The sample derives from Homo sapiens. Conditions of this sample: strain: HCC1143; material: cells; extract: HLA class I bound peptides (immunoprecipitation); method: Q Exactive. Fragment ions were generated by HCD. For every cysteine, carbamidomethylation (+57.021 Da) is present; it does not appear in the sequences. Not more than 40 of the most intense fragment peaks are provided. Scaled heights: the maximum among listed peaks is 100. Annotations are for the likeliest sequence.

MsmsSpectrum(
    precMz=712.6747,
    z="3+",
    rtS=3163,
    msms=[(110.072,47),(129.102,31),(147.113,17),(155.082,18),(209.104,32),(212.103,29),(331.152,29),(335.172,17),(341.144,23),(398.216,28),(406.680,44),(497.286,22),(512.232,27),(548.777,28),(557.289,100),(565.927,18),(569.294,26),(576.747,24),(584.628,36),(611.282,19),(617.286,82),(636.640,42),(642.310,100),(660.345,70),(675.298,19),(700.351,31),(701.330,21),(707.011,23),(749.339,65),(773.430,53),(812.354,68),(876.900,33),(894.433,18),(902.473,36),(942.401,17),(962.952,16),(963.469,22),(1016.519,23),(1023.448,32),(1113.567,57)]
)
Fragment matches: 642.310 (y17(3+)) | 557.289 (y9(2+)) | 660.345 (y5) | 1113.567 (y9) | 773.430 (y6) | 110.072 (imm H) | 902.473 (y7) | 209.104 (internal HA) | 1023.448 (b10) | 129.102 (y1-H2O) | 331.152 (b3-H2O) | 212.103 (b2) | 398.216 (y3) | 548.777 (y9-NH3(2+)) | 512.232 (b10(2+)) | 1016.519 (y8) | 341.144 (internal PNE) | 497.286 (y4) | 894.433 (y16(2+)) | 147.113 (y1) | 962.952 (y17(2+))
Candidate sequences:
* NPHAAKDSSDPNELYVNHK, 99%
PTMs: none; Calculated monoisotopic mass: 2135.0032 Da; Explained intensity: 57%; Bonds covered: 10 of 18; Organism: Homo sapiens